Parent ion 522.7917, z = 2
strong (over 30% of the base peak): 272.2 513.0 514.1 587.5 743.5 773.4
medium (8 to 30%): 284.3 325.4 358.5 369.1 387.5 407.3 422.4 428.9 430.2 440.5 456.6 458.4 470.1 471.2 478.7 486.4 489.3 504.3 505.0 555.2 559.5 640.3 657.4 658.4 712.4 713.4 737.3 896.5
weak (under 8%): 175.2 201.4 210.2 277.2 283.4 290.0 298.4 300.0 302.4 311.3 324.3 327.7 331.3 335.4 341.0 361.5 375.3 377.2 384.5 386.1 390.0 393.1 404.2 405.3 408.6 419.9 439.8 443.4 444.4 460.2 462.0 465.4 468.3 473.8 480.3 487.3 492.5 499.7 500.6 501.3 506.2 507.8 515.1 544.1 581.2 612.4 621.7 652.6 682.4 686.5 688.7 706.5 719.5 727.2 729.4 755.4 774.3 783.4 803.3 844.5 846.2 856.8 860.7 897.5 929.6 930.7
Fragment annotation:
| m/z | ion |
|---|---|
| 175.2 | y1 |
| 272.2 | y2 |
| 284.3 | b3-H2O |
| 302.4 | b3 |
| 331.3 | a4 |
| 387.5 | y3 |
| 428.9 | y8++ |
| 440.5 | b5-H2O |
| 458.4 | b5 |
| 468.3 | y4-H2O |
| 486.4 | y4 |
| 487.3 | y4 13C |
| 559.5 | b6 |
| 587.5 | y5 |
| 640.3 | b7-H2O |
| 686.5 | y6 |
| 743.5 | y7 |
| 755.4 | b8-H2O |
| 773.4 | b8 |
| 774.3 | b8 13C |
Assignment: STLGVTVDPR
Estimated confidence: 99%
Calculated mass: 1043.5611 Da
Precursor mass error: +7.4 ppm
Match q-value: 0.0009
Neutral mass: 1043.569 Da
Stretches of unproven order: S1-T2

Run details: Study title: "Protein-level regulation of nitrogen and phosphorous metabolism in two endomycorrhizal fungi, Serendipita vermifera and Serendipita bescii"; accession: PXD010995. Species sampled: Serendipita vermifera MAFF 305830. Proteins were subjected to digestion with trypsin. MS2 resolution: low (0.5 m/z tolerance).